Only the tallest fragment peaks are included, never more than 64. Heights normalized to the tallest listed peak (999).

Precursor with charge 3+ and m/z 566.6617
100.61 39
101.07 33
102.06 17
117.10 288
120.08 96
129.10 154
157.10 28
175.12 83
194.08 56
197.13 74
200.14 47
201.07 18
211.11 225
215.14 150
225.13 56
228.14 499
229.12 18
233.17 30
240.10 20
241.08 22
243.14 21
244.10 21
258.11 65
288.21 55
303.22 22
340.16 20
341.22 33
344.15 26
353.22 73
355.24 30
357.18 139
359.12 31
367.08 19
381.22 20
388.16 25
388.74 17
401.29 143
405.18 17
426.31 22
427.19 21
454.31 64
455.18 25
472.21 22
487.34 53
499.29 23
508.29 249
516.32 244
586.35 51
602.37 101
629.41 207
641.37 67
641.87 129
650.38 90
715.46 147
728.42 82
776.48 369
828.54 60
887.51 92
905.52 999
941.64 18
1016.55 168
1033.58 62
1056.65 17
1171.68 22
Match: ELGVQDDLILDAIRK (99%)
Theoretical neutral mass: 1696.9359 Da
Bonds covered: 9 of 14
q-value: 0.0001
Organism: Carnobacterium divergens
Ion assignments: {"101.07": "imm. Q", "102.06": "a_1", "129.10": "y_1-H2O", "200.14": "y_3-NH3²⁺", "215.14": "a_2", "225.13": "b_2-H2O", "243.14": "b_2", "303.22": "y_2", "381.22": "b_4-H2O", "487.34": "y_4", "586.35": "y_10²⁺", "602.37": "y_5", "641.37": "y_11-H2O²⁺", "641.87": "y_11-NH3²⁺", "650.38": "y_11²⁺", "715.46": "y_6", "728.42": "y_13²⁺", "828.54": "y_7", "1056.65": "y_9", "1171.68": "y_10"}

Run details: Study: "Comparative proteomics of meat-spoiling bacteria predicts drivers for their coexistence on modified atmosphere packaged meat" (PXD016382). The peptides result from digestion with trypsin. Fragmentation was carried out by HCD, with Q Exactive HF-X as the instrument.